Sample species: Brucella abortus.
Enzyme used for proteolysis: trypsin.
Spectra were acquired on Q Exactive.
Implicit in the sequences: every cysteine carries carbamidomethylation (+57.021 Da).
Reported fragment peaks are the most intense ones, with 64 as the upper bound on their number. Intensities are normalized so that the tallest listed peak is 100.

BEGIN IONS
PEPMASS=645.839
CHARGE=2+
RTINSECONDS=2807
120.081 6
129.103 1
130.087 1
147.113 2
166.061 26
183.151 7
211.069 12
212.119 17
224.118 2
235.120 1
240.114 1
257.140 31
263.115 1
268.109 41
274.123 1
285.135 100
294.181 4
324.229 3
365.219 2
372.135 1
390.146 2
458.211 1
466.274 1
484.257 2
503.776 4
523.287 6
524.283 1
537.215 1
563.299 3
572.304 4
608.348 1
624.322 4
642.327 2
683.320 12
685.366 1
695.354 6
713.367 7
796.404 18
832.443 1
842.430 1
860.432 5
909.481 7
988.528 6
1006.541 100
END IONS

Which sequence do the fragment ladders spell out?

Neutral precursor mass: 1289.663 Da, from m/z 645.839 at charge 2+.

Start at 19.018 (water plus a proton) and follow the y series from the C-terminus:
y1 147.113: +128.095 = K
y2 294.181: +147.068 = F
y3 365.219: +71.038 = A
y4 466.274: +101.055 = T
y5 523.287: +57.013 = G
y6 683.320: +160.033 = C(+57.02)
y7 796.404: +113.084 = L/I
y8 909.481: +113.077 = L/I
y9 1006.541: +97.060 = P
The gap from the last y ion to the whole peptide (MH+) is 284.13, which corresponds to a gap (could be F + H, in either order)

So far the sequence reads <284.13>PLLCGTAFK, with masses in place of the unread parts. Leu and Ile weigh the same, so both are written L.

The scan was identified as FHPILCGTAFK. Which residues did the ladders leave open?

284.13: FH, 284.127 by calculation
Peptide mass: 1289.659 Da (calculated).

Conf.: 99%
Peak annotations:
285.135,b2+
1006.541,y9+
257.140,a2+
796.404,y7+
683.320,y6+
909.481,y8+
120.081,imm F
523.287,y5+
988.528,y9-H2O+
503.776,y9++
294.181,y2+
572.304,y10++
324.229,int(PIL)
563.299,y10-H2O++
484.257,int(PILC)
642.327,int(PILCGT)
365.219,y3+
390.146,int(CGTA)
147.113,y1+
466.274,y4+
129.103,y1-H2O+
235.120,int(HP)
274.123,int(LC)
130.087,y1-NH3+